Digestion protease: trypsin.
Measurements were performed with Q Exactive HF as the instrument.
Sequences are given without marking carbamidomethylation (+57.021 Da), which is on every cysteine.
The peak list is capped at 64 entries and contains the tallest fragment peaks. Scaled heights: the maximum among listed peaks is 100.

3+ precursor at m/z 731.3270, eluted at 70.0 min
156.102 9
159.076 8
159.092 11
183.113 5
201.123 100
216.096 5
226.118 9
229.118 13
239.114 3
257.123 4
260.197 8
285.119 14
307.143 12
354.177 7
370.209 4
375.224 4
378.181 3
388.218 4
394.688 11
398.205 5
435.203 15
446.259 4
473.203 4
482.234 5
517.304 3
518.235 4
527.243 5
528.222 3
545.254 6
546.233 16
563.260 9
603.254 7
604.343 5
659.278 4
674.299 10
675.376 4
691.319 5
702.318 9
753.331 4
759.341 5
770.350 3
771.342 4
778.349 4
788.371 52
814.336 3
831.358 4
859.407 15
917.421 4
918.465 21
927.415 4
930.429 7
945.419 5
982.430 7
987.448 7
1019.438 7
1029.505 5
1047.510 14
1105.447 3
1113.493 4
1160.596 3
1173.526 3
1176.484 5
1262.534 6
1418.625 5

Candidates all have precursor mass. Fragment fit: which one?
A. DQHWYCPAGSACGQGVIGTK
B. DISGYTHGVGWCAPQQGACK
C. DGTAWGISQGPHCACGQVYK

Candidate B: DISGYTHGVGWCAPQQGACK. How many b and y ions match? 0 for A, 18 for B and 1 for C.

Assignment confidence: 99%
Marked peaks: a2 201.123 | y7 788.371 | y5-NH3 546.233 | y8 859.407 | y4 435.203 | b2 229.118 | y2 307.143 | y7++ 394.688 | imm(W) 159.092 | y6-NH3 674.299 | y5 563.260 | internal-PQ 226.118 | internal-PQQ 354.177 | y9 1019.438 | y18++ 982.430 | b10 987.448 | b9 930.429 | y11 1262.534 | internal-PQQGA 482.234 | y13 1418.625 | y6 691.319 | b8 831.358 | y7-NH3 771.342 | internal-QQ 257.123 | y14++ 778.349 | internal-TH 239.114 | b11 1173.526 | y3 378.181